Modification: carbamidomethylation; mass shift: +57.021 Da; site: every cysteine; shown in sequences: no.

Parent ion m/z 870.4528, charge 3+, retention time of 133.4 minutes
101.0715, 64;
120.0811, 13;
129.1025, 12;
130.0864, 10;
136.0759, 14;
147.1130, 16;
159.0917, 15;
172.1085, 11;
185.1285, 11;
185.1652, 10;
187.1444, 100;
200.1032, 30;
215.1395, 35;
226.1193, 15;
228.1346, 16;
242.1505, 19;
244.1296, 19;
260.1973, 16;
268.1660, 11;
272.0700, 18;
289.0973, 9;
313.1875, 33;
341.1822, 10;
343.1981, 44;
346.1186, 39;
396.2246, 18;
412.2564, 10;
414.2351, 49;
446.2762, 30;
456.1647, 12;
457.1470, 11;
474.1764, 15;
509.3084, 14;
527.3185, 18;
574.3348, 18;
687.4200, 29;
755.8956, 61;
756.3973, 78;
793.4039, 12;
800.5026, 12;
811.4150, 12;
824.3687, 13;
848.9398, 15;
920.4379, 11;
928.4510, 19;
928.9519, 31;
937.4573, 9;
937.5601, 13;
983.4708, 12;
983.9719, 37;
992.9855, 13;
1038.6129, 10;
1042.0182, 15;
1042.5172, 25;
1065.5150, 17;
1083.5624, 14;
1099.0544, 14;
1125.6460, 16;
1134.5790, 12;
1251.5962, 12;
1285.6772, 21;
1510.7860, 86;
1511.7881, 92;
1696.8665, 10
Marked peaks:
* 147.1130 = y1 +K
* 260.1973 = y2 +L
* 446.2762 = y3 +W
* 574.3348 = y4 +Q
* 687.4200 = y5 +L
* 800.5026 = y6 +I
* 937.5601 = y7 +H
* 1038.6129 = y8 +T
* 1125.6460 = y9 +S
* 1285.6772 = y10 +C
* 1510.7860 = y12 +PQ
* 755.8956 = y12++
* 928.4510 = y15++ +CGQ
* 1042.0182 = y17++ +VQ
* 215.1395 = b2 +TL
* 343.1981 = b3 +Q
* 414.2351 = b4 +A
* 527.3185 = b5 +L
* 129.1025 = y1-H2O
* 130.0864 = y1-NH3
* 811.4150 = y13-NH3++
* 983.4708 = y16-H2O++
* 983.9719 = y16-NH3++
* 396.2246 = b4-H2O
* 509.3084 = b5-H2O
* 187.1444 = a2
* 172.1085 = int. QA-CO
* 185.1285 = int. AL
* 200.1032 = int. QA
* 226.1193 = int. QP
* 228.1346 = int. VQ
* 242.1505 = int. LQ
* 289.0973 = int. QC
* 313.1875 = int. LQA
* 346.1186 = int. QCG
* 412.2564 = int. QALV
* 474.1764 = int. QCGQ
* 101.0715 = imm. Q
* 159.0917 = imm. W
* 756.3973 = y12++ 13C
* 928.9519 = y15++ 13C
* 1042.5172 = y17++ 13C
* 1511.7881 = y12 13C
Proposed peptide: TLQALVQCGQPQCSTHILQWLK (confidence 99%)
Chemical formula: C114H185N33O33S2; Monoisotopic mass: 2608.3254 Da; Matched intensity: 82%; Backbone bonds with an ion: 16 of 21; From protein: Apolipoprotein B-100 (APOB, P04114); Organism: Homo sapiens; Measured neutral mass: 2608.337 Da; Stretches of unproven order: T1-L2, V6-Q7, C8-Q10, P11-Q12

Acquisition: Sample organism: Homo sapiens. Sample details: material: stimulated saliva; extract: LysC and trypsin digest; method: nano-LC C18 reversed phase, Q Exactive HF, top12 DDA HCD. Fragment ions were generated by HCD.